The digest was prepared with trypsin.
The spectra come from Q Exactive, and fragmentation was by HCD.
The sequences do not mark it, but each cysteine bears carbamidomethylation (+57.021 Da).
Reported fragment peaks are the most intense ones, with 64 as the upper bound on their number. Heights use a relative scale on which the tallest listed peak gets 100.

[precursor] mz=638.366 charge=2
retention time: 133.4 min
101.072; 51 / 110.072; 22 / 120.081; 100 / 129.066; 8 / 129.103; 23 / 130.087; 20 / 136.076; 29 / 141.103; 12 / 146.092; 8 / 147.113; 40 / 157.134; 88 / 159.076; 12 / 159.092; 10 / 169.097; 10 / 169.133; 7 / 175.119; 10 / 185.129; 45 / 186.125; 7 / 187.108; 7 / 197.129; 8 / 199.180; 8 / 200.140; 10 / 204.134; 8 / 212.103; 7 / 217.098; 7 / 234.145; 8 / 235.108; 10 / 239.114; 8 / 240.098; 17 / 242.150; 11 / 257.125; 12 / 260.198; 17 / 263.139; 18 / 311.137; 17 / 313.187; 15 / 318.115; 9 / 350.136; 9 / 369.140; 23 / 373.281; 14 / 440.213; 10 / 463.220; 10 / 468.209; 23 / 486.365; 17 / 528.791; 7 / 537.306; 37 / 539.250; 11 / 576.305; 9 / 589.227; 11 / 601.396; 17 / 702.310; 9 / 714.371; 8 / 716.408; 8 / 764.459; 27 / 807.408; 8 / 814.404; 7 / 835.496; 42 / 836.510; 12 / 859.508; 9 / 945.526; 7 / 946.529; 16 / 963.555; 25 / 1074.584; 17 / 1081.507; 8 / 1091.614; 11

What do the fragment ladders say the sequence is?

Precursor neutral mass is 1274.717 Da (m/z 638.366, charge state 2+).

Reading the y ions from the C-terminus, with water plus a proton (19.018) as the start:
y1 147.113: +128.095 = K
y2 260.198: +113.085 = L/I
y3 373.281: +113.083 = L/I
y4 486.365: +113.084 = L/I
y5 601.396: +115.031 = D
y6 764.459: +163.063 = Y
y7 835.496: +71.037 = A
y8 963.555: +128.059 = Q
y9 1091.614: +128.059 = Q
MH+ minus the last y ion: 184.11 = a gap, perhaps A + L/I

The b-ion series, read from the N-terminus, with a start of 1.007 (one proton):
b2 185.129: +184.122 = a gap, perhaps A + L/I
b3 313.187: +128.058 = Q

These steps get as far as <gap 184.122>QQAYDLLLK, leaving the gaps open. L stands for leucine or isoleucine, which have the same mass.

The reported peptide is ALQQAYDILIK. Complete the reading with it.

- AL: calculated 184.121, observed 184.122
Peptide mass: 1274.723 Da (calculated).

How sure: 0.90
Labelled peaks: imm Q = 101.072 | y1-H2O = 129.103 | y1-NH3 = 130.087 | imm Y = 136.076 | y1 = 147.113 | a2 = 157.134 | b2 = 185.129 | internal-AY = 235.108 | internal-LQ = 242.150 | internal-QQ = 257.125 | y2 = 260.198 | b3 = 313.187 | internal-AYD = 350.136 | y3 = 373.281 | internal-AYDI = 463.220 | y4 = 486.365 | y9-H2O(2+) = 537.306 | y5 = 601.396 | y6 = 764.459 | y7 = 835.496 | y8-NH3 = 946.529 | y8 = 963.555 | y9-NH3 = 1074.584 | y9 = 1091.614